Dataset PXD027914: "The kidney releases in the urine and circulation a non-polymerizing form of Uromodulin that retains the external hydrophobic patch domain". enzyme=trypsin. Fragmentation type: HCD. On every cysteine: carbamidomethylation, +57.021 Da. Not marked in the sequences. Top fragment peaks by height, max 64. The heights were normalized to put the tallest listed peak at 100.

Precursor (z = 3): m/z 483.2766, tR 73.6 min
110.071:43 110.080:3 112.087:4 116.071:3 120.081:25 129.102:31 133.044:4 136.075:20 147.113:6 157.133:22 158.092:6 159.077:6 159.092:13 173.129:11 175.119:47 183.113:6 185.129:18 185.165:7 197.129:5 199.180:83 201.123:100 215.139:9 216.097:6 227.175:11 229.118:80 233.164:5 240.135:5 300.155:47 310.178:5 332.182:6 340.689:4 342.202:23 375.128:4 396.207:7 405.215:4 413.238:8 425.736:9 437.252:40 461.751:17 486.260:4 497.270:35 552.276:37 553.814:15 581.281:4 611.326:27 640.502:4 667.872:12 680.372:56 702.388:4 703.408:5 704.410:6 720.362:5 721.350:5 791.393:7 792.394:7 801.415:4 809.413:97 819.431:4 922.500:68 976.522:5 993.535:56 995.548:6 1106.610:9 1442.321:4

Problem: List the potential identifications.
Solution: {"LLDLALEKDYVR": 0.99}

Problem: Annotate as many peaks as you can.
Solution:
- internal LD-CO, 201.123
- y6, 809.413
- a2, 199.180
- internal LD, 229.118
- y7, 922.500
- y5, 680.372
- y8, 993.535
- y1, 175.119
- internal DLA, 300.155
- y3, 437.252
- y4, 552.276
- y8 2+, 497.270
- y10 2+, 611.326
- b3, 342.202
- internal LA-CO, 157.133
- imm. Y, 136.075
- internal LA, 185.129
- y7 2+, 461.751
- y9 2+, 553.814
- y11 2+, 667.872
- b2, 227.175
- y9, 1106.610
- internal LDLA, 413.238
- y6-NH3, 792.394
- y6-H2O 2+, 396.207
- y1-NH3, 158.092
- y5 2+, 340.689
- y6 2+, 405.215
- imm. R-NH3, 112.087